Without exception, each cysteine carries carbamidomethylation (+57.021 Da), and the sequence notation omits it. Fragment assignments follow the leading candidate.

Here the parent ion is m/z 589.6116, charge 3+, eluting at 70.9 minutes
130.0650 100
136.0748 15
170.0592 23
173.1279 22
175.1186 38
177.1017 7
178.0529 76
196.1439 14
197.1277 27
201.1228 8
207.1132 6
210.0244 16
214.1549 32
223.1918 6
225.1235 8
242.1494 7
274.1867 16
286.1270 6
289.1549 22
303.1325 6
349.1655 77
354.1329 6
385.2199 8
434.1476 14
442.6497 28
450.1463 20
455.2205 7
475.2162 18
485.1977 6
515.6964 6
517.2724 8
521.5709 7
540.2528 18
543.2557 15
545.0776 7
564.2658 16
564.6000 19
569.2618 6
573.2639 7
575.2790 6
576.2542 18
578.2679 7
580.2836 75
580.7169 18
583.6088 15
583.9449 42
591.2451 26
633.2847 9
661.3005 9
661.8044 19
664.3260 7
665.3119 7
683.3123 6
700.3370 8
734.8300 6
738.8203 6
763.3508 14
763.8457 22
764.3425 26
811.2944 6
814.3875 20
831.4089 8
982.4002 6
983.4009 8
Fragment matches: none made
Best hit: unassigned
Neutral mass: 1765.813 Da

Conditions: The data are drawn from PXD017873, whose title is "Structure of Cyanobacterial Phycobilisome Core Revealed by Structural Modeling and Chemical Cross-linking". This one is from Synechocystis sp. PCC 6803 substr. GT-S. Recorded for this sample: treatment: BS3 chemical cross-linking. Peptides were generated by digestion with trypsin. What were the spectra measured on? Q Exactive HF.